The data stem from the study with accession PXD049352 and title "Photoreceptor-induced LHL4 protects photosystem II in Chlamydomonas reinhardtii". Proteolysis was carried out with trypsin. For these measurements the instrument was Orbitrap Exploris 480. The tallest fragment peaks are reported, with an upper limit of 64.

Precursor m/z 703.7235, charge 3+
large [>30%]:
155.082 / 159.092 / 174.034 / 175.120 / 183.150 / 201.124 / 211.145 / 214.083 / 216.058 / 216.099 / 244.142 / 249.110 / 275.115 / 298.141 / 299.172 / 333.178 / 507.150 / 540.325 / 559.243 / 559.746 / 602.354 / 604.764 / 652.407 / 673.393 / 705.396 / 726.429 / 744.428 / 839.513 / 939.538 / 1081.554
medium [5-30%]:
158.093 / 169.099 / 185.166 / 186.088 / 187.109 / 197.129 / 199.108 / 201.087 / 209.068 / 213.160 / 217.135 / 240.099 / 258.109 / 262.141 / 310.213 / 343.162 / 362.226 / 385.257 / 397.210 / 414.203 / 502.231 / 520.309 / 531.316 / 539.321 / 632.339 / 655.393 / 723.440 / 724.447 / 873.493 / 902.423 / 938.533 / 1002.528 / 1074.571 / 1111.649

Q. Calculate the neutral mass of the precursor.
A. Neutral mass: 2108.149 Da; formula: (m/z − 1.00728) × 3.

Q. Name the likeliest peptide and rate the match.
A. PLVTQIASQVAEQAAAAEAIK - almost certain, 99%

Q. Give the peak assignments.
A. 744.428 (y8+); 183.150 (a2+); 652.407 (b6+); 673.393 (y7+); 211.145 (b2+); 602.354 (y6+); 938.533 (b9+); 539.321 (b5+); 310.213 (b3+); 723.440 (b7+); 531.316 (y5+)